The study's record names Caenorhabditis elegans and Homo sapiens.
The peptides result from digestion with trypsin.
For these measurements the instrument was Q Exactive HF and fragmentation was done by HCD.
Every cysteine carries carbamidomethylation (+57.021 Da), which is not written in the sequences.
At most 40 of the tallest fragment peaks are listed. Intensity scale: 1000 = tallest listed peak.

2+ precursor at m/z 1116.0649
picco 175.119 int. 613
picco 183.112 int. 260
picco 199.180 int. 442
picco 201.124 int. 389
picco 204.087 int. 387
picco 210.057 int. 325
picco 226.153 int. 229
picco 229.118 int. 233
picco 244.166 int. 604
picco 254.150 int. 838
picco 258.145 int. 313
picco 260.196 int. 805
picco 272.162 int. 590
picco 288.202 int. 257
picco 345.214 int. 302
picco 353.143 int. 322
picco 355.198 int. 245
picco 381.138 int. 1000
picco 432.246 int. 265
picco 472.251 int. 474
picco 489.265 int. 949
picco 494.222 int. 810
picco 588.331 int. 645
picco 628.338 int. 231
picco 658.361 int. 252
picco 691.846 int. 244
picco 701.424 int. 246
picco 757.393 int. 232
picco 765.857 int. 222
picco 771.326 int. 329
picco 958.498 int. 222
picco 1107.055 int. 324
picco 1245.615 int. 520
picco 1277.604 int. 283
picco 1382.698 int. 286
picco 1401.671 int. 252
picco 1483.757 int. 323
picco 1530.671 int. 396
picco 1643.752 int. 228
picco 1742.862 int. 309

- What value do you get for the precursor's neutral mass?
  The m/z less the proton mass (1.00728), all multiplied by 2, is 2230.115 Da.

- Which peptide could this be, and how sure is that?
  LSAVTEFTHESAQEIVGGDLK
Confidence: 99%

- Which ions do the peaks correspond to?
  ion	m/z
b2-H2O	183.112
b2	201.124
internal DL	229.118
a3	244.166
b3-H2O	254.150
internal SAV	258.145
y2	260.196
b3	272.162
y4	432.246
y5	489.265
y6	588.331
y13++	691.846
y7	701.424
b14++	765.857
prec-H2O++	1107.055
y12	1245.615
y13	1382.698
b13	1401.671
y14	1483.757
b16	1742.862

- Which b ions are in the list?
  b2, b3, b13, b14 and b16.